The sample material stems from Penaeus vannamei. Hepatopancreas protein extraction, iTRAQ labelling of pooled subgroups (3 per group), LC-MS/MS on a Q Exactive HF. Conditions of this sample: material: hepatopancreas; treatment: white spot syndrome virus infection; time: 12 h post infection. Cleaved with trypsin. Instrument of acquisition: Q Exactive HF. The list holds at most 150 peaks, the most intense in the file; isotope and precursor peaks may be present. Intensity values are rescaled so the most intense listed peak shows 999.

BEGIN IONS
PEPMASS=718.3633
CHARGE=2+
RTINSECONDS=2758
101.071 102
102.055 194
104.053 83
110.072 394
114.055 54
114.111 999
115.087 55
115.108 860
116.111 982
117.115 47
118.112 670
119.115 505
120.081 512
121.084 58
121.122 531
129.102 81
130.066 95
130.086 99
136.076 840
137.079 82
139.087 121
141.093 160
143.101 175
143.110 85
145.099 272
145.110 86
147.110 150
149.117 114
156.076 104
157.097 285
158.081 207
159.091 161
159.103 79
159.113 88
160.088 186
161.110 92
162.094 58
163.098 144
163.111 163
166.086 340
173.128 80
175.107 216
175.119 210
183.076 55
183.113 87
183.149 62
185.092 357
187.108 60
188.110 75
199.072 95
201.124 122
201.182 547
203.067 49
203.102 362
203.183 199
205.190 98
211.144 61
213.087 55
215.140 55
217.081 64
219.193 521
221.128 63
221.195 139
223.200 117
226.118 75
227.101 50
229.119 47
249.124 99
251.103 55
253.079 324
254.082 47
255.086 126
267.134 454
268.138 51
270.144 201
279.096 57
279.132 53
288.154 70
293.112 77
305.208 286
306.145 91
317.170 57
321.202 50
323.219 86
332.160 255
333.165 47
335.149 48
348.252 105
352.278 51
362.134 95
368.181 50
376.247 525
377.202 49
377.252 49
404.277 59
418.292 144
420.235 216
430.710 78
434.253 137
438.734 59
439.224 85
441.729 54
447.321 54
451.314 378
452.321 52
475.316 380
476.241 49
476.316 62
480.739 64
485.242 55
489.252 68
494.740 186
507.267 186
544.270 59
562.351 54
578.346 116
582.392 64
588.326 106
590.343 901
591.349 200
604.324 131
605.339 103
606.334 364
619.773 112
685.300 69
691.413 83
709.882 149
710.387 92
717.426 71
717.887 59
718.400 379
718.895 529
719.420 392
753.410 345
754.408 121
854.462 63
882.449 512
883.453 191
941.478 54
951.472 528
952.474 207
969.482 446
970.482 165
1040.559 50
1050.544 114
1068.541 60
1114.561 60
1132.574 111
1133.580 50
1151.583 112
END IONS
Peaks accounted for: immonium E (102.055), reporter ion (114.111), reporter ion (115.108), reporter ion (116.111), reporter ion (117.115), reporter ion (118.112), reporter ion (119.115), reporter ion (121.122), immonium Y (136.076), immonium Y iso1 (137.079), y(1) (166.086), y(2)-H2O (249.124), y(2) (267.134), y(2) iso1 (268.138), internal-SVT-H2O (270.144), internal-SVT (288.154), a(1) (348.252), y(3) (368.181), b(1) (376.247), b(1) iso1 (377.252), a(2) (447.321), b(2) (475.316), b(2) iso1 (476.316), a(3) (562.351), b(3) (590.343), b(3) iso1 (591.349), b(4) (753.410), b(4) iso1 (754.408), b(5) (882.449), b(5) iso1 (883.453), b(6)-H2O (951.472), b(6)-H2O iso1 (952.474), b(6) (969.482), b(6) iso1 (970.482), a(7) (1040.559), b(7)-H2O (1050.544), b(7) (1068.541), b(8)-H2O (1151.583)
Candidates:
#1 (itraq8)-AVDYESVTTF, probability 0.99
Modified residues: an iTRAQ 8-plex tag on the N-terminus
Molecular formula: C58[13C]7H98N13[15N]O22
Mass error: -4.5 ppm
Bonds covered: 9 of 9
From protein: Guanine nucleotide-binding protein subunit alpha (C7M84_011529, Q6ITD0)
Specificity: one end was not made by the enzyme